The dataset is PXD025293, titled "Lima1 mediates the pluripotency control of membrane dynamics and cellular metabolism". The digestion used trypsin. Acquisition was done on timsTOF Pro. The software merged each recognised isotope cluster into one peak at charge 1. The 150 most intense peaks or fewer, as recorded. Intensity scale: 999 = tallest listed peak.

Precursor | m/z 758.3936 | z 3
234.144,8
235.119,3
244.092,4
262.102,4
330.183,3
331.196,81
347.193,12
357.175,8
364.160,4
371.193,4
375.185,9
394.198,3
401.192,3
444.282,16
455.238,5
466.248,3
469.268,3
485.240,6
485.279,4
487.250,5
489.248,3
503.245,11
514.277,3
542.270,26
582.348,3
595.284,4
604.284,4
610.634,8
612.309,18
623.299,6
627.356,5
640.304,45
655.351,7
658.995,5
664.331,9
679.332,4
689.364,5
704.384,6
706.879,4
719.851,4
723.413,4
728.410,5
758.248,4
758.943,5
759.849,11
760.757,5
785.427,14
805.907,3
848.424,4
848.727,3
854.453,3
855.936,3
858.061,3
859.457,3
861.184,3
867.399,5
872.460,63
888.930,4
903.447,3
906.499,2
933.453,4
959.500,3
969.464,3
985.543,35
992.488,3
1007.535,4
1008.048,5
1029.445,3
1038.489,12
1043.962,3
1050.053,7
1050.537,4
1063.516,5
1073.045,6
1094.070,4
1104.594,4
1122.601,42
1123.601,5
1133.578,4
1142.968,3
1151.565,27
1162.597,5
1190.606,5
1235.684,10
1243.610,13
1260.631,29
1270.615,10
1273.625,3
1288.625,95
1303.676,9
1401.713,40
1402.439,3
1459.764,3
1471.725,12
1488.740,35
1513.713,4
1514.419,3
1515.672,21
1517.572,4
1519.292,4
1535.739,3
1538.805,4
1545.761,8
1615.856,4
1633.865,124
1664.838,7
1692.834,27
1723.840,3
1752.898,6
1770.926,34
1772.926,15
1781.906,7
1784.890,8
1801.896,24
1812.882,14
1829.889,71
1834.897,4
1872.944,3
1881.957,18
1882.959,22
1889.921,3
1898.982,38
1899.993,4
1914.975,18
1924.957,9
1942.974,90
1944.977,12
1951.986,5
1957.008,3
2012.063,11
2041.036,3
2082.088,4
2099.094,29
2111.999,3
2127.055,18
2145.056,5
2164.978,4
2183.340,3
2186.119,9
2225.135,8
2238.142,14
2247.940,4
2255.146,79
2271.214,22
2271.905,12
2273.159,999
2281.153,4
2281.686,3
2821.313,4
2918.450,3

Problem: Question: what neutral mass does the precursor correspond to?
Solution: (m/z − 1.00728) × 3 = 2272.159 Da.

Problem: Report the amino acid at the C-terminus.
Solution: The residue is lysine (K).

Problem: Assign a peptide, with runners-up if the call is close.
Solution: SSSIQHPETALHISGFHLPSK
ID confidence: 99%

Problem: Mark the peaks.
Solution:
- 234.14: y2
- 235.12: internal-HP
- 244.09: b3-H2O
- 262.10: b3
- 331.20: y3
- 347.19: a4
- 357.18: b4-H2O
- 364.16: internal-HPE
- 375.19: b4
- 444.28: y4
- 455.24: internal-GFHL
- 503.25: b5
- 612.31: a6
- 640.30: b6
- 704.38: y13++
- 728.41: y6
- 785.43: y7
- 854.45: y8-H2O
- 872.46: y8
- 985.54: y9
- 1038.49: b10
- 1050.05: y19++
- 1104.59: y10-H2O
- 1122.60: y10
- 1123.60: y10 isotope
- 1151.57: b11
- 1235.68: y11
- 1260.63: a12
- 1270.62: b12-H2O
- 1288.63: b12
- 1401.71: b13
- 1471.73: b14-NH3
- 1488.74: b14
- 1545.76: b15
- 1615.86: y15-H2O
- 1633.87: y15
- 1664.84: a16
- 1692.83: b16
- 1752.90: y16-H2O
- 1770.93: y16
- 1801.90: a17
- 1829.89: b17
- 1881.96: y17-NH3
- 1882.96: y17-NH3 isotope
- 1898.98: y17
- 1899.99: y17 isotope
- 1914.98: a18
- 1924.96: b18-H2O
- 1942.97: b18
- 2012.06: y18
- 2082.09: y19-NH3
- 2099.09: y19
- 2127.06: b20
- 2186.12: y20
- 2273.16: parent